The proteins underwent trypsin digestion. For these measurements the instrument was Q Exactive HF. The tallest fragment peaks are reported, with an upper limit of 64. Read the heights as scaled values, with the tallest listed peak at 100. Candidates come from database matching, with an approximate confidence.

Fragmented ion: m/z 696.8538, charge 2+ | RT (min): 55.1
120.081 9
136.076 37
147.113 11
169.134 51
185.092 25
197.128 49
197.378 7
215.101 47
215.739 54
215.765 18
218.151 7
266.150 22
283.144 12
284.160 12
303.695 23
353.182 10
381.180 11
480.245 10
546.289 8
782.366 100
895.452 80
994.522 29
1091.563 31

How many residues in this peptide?
13 residues.

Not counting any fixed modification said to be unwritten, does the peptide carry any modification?
Modifications to report: none.

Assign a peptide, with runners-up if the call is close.
VDSPVLSSQDFAK
Assignment confidence: high

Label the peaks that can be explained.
[(147.113, "y1"), (218.151, "y2"), (480.245, "y4"), (782.366, "y7"), (895.452, "y8"), (994.522, "y9"), (1091.563, "y10"), (546.289, "y10++"), (215.101, "b2"), (381.180, "b4-H2O"), (169.134, "int(PV-CO)"), (185.092, "int(SP)"), (197.128, "int(PV)"), (266.150, "int(SPV-H2O)"), (284.160, "int(SPV)"), (120.081, "Imm-F")]

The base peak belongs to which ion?
The signal at m/z 782.366 corresponds to y7, namely the last 7 residues (SSQDFAK), charge 1+.

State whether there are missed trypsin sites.
Zero missed sites.